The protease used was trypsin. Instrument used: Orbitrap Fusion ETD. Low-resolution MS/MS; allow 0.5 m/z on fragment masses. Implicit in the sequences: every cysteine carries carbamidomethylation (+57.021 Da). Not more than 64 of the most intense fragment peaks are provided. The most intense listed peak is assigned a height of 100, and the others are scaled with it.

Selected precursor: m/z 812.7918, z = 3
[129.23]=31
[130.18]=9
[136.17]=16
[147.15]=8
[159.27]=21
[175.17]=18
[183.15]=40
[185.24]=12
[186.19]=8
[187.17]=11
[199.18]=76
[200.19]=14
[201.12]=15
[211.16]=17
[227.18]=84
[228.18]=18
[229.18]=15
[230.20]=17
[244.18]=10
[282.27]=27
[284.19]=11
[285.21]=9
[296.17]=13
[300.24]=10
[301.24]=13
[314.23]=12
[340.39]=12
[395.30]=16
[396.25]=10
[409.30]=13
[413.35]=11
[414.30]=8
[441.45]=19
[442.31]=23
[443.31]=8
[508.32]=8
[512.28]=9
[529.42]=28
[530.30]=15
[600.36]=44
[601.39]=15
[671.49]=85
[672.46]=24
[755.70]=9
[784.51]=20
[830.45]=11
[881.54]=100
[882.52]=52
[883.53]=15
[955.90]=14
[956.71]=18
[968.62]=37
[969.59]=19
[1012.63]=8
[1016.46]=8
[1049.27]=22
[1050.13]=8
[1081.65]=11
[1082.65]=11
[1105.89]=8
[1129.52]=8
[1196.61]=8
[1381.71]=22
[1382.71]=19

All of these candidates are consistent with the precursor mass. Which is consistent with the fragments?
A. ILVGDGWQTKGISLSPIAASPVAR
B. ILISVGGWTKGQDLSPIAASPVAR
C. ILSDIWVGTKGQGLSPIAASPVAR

Choice B, ILISVGGWTKGQDLSPIAASPVAR.

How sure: firm
Peak assignments: y9 at 881.54 | y7 at 671.49 | b2 at 227.18 | a2 at 199.18 | y9 M+1 at 882.52 | y6 at 600.36 | y10 at 968.62 | y5 at 529.42 | y7 M+1 at 672.46 | y4 at 442.31 | y21^2 at 1049.27 | y14 at 1381.71 | Imm-W at 159.27 | y8 at 784.51 | y10 M+1 at 969.59 | y9^2 at 441.45 | y14 M+1 at 1382.71 | y1 at 175.17 | y6 M+1 at 601.39 | y19^2 at 955.90 | b4-H2O at 409.30 | b3 at 340.39 | y11 at 1081.65 | y5-NH3 at 512.28 | y15^2 at 755.70 | y22^2 at 1105.89 | y4 M+1 at 443.31 | y12 at 1196.61 | b5-H2O at 508.32